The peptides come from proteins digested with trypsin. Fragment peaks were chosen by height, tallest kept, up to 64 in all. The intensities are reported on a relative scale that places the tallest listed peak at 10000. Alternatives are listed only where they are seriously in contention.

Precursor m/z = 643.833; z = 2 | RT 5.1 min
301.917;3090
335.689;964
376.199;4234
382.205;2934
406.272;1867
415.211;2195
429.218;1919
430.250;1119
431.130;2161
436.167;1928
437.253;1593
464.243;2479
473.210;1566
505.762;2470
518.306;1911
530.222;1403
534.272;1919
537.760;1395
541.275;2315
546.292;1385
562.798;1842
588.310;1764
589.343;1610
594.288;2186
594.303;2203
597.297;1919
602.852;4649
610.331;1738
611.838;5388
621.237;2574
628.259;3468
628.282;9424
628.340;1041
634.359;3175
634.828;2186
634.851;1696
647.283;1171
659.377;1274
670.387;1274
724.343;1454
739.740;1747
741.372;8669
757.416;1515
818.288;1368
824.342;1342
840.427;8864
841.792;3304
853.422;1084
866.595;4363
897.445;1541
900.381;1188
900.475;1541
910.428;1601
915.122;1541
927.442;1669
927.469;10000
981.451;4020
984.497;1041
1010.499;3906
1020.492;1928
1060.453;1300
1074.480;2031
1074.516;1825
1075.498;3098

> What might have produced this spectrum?
1. VIM[Oxidation]SVLHDNSR | 99%

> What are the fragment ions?
376.199,y3
628.282,y5
741.372,y6
840.427,y7
927.469,y8
464.243,y8^2+
1074.516,y9
537.760,y9^2+
594.303,y10^2+
546.292,b5
659.377,b6
473.210,y4-H2O
724.343,y6-NH3
910.428,y8-NH3
505.762,y9-CH4SO^2+
429.218,b4-H2O
518.306,a5
611.838,prec-CH4SO^2+
634.828,prec-H2O^2+
437.253,SVLH internal

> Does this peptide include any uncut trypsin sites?
The peptide contains none.